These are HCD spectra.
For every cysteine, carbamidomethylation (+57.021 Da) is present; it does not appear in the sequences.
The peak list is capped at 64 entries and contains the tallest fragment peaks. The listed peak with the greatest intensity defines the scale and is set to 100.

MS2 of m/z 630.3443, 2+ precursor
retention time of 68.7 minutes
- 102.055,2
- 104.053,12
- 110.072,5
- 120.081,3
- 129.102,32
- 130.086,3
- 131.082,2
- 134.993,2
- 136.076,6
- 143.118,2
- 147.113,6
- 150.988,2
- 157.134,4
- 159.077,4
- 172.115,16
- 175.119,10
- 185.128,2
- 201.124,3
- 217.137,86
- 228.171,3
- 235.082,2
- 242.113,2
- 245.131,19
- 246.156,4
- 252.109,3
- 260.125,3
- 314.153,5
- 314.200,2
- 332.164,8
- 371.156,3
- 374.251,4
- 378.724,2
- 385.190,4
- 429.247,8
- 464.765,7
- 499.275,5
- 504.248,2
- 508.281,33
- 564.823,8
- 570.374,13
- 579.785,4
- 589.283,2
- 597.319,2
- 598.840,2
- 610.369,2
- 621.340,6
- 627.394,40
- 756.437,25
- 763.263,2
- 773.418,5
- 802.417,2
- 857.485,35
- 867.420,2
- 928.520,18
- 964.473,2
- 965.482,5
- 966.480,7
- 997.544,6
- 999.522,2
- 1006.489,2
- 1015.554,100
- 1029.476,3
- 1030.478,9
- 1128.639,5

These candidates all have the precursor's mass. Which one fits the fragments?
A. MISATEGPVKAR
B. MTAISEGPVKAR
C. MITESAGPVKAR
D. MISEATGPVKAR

A
Totals of matched b and y ions: 19 for A, 11 for B, 11 for C and 14 for D.

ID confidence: high
Peaks accounted for: 102.055: imm(E) | 104.053: imm(M) | 131.082: internal-SA-CO | 159.077: internal-SA | 175.119: y1 | 201.124: internal-IS | 217.137: a2 | 228.171: internal-VK | 242.113: internal-SAT-H2O | 245.131: b2 | 246.156: y2 | 260.125: internal-SAT | 314.153: b3-H2O | 314.200: y6++ | 332.164: b3 | 374.251: y3 | 378.724: y7++ | 385.190: b4-H2O | 429.247: y8++ | 464.765: y9++ | 499.275: y10-H2O++ | 504.248: b5 | 508.281: y10++ | 564.823: y11++ | 570.374: y5 | 610.369: y6-NH3 | 621.340: parent-H2O++ | 627.394: y6 | 756.437: y7 | 857.485: y8 | 928.520: y9 | 997.544: y10-H2O | 1015.554: y10 | 1128.639: y11